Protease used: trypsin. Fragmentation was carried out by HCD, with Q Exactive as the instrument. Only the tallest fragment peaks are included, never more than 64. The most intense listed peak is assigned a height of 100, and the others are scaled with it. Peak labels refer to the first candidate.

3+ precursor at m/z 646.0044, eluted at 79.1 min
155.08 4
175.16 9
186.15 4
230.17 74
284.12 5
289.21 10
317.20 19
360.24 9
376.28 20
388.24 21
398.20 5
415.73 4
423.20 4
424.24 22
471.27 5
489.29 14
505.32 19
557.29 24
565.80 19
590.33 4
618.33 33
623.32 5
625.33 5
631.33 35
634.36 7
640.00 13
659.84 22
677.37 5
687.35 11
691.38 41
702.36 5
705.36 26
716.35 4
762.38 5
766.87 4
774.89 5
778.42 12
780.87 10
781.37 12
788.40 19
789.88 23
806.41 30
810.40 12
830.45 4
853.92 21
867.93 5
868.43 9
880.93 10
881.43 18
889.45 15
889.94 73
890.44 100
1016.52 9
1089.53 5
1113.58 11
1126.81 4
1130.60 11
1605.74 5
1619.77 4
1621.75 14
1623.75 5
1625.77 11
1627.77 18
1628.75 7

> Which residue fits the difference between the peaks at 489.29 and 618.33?
Observed 129.04, residue mass 129.04, matched to glutamate (E).

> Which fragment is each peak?
376.28 is y(1)+ +K(tmt) | 505.32 is y(2)+ +E | 634.36 is y(3)+ +E | 691.38 is y(4)+ +G | 424.24 is y(5)++ +R | 1130.60 is y(8)+ +PGE | 565.80 is y(8)++ | 659.84 is y(10)++ +ST | 774.89 is y(12)++ +TE | 810.40 is y(13)++ +A | 317.20 is b(1)+ +(tmt)-S | 388.24 is b(2)+ +A | 489.29 is b(3)+ +T | 618.33 is b(4)+ +E | 705.36 is b(5)+ +S | 806.41 is b(6)+ +T | 1089.53 is b(9)+ +PGE | 623.32 is b(10)++ +R | 716.35 is b(12)++ +GE | 780.87 is b(13)++ +E | 830.45 is y(5)-NH3+ | 415.73 is y(5)-NH3++ | 1016.52 is y(7)-NH3+ | 1113.58 is y(8)-NH3+ | 557.29 is y(8)-NH3++ | 471.27 is b(3)-H2O+ | 687.35 is b(5)-H2O+ | 788.40 is b(6)-H2O+ | 289.21 is a(1)+ | 360.24 is a(2)+ | 590.33 is a(4)+ | 677.37 is a(5)+ | 778.42 is a(6)+ | 640.00 is precursor-H2O+++ | 155.08 is int PG | 284.12 is int PGE | 230.17 is tag ion | 781.37 is b(13)++ isotope

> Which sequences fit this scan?
- (tmt)-SATESTPGERGEEK(tmt) (99%)

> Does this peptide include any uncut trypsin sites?
The number of missed sites is 1: after R10.

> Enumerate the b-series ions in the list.
b1, b2, b3, b4, b5, b6, b9, b10, b12 and b13.